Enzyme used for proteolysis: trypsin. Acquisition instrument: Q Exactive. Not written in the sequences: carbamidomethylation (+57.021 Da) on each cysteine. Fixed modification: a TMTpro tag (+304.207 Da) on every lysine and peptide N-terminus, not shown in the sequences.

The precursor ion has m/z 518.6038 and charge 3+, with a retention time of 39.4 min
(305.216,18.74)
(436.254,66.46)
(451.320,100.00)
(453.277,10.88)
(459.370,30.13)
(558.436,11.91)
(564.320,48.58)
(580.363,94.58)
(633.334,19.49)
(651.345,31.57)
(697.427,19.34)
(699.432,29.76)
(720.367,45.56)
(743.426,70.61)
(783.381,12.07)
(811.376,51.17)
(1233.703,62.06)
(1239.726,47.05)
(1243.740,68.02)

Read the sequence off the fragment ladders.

Precursor: m/z 518.6038; charge: 3+; neutral mass: 1552.790 Da.

The y-ion series, read from the C-terminus, with a start of 19.018 (water plus a proton):
y1 451.320: +432.302 = K(+304.21)
y2 580.363: +129.043 = E
y3 743.426: +163.063 = Y
Subtracting the last y ion from MH+: 810.37 = a gap (residues unknown)

The b series is read from the N-terminus and starts from a proton (1.007):
b1 436.254: +435.247 = M with the terminal +304.21
b3 651.345: +215.091 = a gap that fits N + T, or Q + S (order open)
b4 811.376: +160.031 = C(+57.02)
Subtract the last b ion from the whole peptide (MH+, less water): 724.41 = a gap (residues unknown)

Combined: M[gap 215.091]CYEK. These steps give only the mass of each gap.

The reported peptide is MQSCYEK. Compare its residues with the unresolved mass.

215.091 = QS (calculated 215.091)
Calculated mass 1552.787 Da; observed 1552.790 Da.

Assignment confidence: very strong, 99%
Assignments: 305.216 -> cleaved tag | 436.254 -> b1 | 451.320 -> y1 | 580.363 -> y2 | 633.334 -> b3-H2O | 651.345 -> b3 | 743.426 -> y3 | 783.381 -> a4 | 811.376 -> b4